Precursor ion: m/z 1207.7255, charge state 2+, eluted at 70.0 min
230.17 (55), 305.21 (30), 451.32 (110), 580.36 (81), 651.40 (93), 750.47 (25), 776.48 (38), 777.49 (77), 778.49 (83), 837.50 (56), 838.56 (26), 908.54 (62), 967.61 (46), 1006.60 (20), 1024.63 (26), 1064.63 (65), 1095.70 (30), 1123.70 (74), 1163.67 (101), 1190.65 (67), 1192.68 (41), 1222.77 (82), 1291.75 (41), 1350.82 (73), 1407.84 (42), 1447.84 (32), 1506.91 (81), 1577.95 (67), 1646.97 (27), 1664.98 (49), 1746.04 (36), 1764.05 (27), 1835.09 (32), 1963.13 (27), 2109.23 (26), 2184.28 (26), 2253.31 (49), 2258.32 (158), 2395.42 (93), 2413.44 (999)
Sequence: [+304.2071]-TK[+304.2071]EGVVQGVASVAEK[+304.2071]
Conf.: very high, 99%
Modifications: a TMTpro tag on the N-terminus, a TMTpro tag on K2 and a TMTpro tag on K15
Calculated mass: 2413.4362 Da
Explained intensity: 43%
Backbone bonds with an ion: 13 of 14
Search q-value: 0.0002
Protein match: Beta-synuclein (Sncb, Q63754)
Explained peaks: y1 (451.32) | y3 (651.40) | b6 (1222.77) | b9 (1506.91) | y2 (580.36) | b5 (1123.70) | b7 (1350.82) | b10 (1577.95) | y8 (1064.63) | y6 (908.54) | y5 (837.50) | b11 (1664.98) | b3 (967.61) | b8 (1407.84) | y9 (1192.68) | y10 (1291.75) | b12-H2O (1746.04) | b13 (1835.09) | y12 (1447.84) | tag ion (305.21) | a5 (1095.70) | b12 (1764.05) | b11-H2O (1646.97) | b4 (1024.63) | b2 (838.56) | y4 (750.47)

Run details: The sample was taken from Rattus norvegicus. Conditions of this sample: material: hippocampus; time: young adult (8 weeks old at start); tmt mix: ethanol gavage and water gavage rats; fraction: 8. Enzyme used for proteolysis: trypsin. Mass spectrometer used: Q Exactive HF.